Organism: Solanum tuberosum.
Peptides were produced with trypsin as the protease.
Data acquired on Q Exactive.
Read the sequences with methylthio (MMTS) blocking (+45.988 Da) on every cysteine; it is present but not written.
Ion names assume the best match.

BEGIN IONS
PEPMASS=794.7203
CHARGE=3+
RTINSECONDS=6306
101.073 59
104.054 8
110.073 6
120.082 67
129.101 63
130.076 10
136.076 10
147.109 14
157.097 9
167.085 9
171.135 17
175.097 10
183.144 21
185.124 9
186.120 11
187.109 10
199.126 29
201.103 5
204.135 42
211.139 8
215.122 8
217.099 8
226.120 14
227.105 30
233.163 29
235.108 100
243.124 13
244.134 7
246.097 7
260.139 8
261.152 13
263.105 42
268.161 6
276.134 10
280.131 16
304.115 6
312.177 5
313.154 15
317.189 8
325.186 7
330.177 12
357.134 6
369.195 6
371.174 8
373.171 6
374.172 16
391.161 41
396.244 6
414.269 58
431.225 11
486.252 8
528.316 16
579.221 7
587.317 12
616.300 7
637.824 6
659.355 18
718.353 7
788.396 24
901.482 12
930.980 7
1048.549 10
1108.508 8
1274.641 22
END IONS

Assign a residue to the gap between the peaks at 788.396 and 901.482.
The step is 113.086; leucine or isoleucine (L/I) has residue mass 113.084 and matches it.

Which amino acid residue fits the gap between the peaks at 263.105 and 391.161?
The spacing comes out at 128.056. That corresponds to glutamine (Q), residue mass 128.059.

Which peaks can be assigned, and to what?
204.135: y2
414.269: y4
528.316: y5
659.355: y6
330.177: y6++
788.396: y7
901.482: y8
1048.549: y9
1274.641: y11
637.824: y11++
930.980: y17++
263.105: b2
391.161: b3
579.221: b5
1108.508: b10
129.101: y1-H2O
187.109: y2-NH3
199.126: y4-NH3++
235.108: a2
157.097: internal GV
276.134: internal FQ
325.186: internal NPI
374.172: internal PEF
431.225: internal SNKT
616.300: internal PEFLE
104.054: immonium M
120.082: immonium F

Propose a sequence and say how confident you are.
DFQMGVSNKTPEFLEMNPIGK
Est. probability: 0.99